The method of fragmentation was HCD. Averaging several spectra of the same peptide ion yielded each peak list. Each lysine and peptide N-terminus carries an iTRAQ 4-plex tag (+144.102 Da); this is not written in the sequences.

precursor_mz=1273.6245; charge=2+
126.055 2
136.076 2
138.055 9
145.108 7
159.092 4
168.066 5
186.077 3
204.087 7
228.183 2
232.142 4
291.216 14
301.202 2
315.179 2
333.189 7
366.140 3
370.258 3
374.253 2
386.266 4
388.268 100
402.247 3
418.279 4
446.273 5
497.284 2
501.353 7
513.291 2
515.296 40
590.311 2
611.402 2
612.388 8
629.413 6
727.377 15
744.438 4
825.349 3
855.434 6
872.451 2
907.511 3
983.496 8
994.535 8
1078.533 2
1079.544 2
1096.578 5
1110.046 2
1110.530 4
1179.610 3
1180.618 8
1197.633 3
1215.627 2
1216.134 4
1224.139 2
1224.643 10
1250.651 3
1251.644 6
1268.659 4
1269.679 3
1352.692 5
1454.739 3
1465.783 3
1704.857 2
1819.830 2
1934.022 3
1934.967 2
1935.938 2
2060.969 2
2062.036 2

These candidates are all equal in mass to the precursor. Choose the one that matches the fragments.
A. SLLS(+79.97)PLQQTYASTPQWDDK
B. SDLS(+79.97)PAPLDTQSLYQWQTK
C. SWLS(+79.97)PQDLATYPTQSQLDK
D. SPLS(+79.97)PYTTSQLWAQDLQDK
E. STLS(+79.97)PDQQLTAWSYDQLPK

Answer: E (STLS(+79.97)PDQQLTAWSYDQLPK). Matches among the b and y ions: 2 for A, 3 for B, 2 for C, 2 for D and 15 for E.

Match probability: 99%
Assigned peaks:
136.076	Imm-Y
145.108	tag ion
159.092	Imm-W
232.142	b_1
291.216	y_1
315.179	b_2-H2O
333.189	b_2
370.258	y_2-H2O
388.268	y_2
418.279	a_3
446.273	b_3
501.353	y_3
515.296	b_4-H3PO4
611.402	y_4-H2O
612.388	y_4-NH3
629.413	y_4
727.377	b_6-H3PO4
744.438	y_5
825.349	b_6
855.434	b_7-H3PO4
907.511	y_6
983.496	b_8-H3PO4
994.535	y_7
1096.578	b_9-H3PO4
1180.618	y_8
1197.633	b_10-H3PO4
1224.643	parent-H3PO4²⁺
1251.644	y_9
1268.659	b_11-H3PO4
1269.679	b_11-H3PO4 13C
1352.692	y_10
1454.739	b_12-H3PO4
1465.783	y_11
1704.857	b_14-H3PO4